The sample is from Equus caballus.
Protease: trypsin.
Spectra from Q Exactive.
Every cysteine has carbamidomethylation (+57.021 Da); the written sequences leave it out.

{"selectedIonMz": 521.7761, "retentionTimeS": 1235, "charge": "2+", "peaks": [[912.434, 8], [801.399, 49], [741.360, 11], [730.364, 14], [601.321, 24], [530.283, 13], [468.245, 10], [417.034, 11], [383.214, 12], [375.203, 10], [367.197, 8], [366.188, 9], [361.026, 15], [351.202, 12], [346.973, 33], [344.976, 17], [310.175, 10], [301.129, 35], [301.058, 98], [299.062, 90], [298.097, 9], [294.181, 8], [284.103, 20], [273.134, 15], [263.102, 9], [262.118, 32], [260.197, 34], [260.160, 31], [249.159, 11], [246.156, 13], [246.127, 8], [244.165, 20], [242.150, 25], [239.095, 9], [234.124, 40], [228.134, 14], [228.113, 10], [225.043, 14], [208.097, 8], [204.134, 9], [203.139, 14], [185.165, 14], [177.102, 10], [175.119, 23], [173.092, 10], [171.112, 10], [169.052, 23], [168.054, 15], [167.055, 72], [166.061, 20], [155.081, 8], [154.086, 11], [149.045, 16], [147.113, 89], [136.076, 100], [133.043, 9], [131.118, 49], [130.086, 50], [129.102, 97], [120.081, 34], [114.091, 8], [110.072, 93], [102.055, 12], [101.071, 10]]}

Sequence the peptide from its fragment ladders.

In neutral form, the 2+ precursor at m/z 521.7761 has a mass of 1041.538 Da.

From a start of water plus a proton (19.018), the y ions read from the C-terminal end:
y1 175.119: +156.101 = R
y2 246.156: +71.037 = A
y3 383.214: +137.058 = H
y4 530.283: +147.069 = F
y5 601.321: +71.038 = A
y6 730.364: +129.043 = E
y7 801.399: +71.035 = A
Delta mass, final y ion to intact peptide (MH+): 241.15 = a gap (could be L/I + Q, in either order)

Reading, N- to C-terminus: {241.15}AEAFHAR (unresolved stretches are given as masses).

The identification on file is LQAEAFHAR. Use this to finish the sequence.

The gap of 241.15 is LQ, calculated 241.143.
Whole peptide: calculated 1041.536 Da, measured 1041.538.

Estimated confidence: 0.99
Assigned peaks: 101.07: immonium Q, 102.06: immonium E, 110.07: immonium H, 120.08: immonium F, 175.12: y1, 242.15: b2, 246.16: y2, 366.19: y3-NH3, 383.21: y3, 530.28: y4, 601.32: y5, 730.36: y6, 801.40: y7, 912.43: y8-NH3